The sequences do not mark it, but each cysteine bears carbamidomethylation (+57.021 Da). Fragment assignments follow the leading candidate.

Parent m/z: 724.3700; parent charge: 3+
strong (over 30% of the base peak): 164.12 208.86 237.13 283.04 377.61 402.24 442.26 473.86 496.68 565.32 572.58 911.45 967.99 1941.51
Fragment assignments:
402.24	y4+
565.32	y10++
911.45	y16++
967.99	y17++
237.13	b2+
Top candidate: VHIEFTEGEDRITLEGPTK
Confidence: 60%
Next best: another sequence or form, probability 40%

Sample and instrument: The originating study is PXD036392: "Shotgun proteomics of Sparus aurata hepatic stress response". The biological source of the sample is Sparus aurata. Sample details: material: liver; trial: overcrowding; time: 54 days. Peptides were produced with trypsin as the protease. MS/MS acquired on Q Exactive.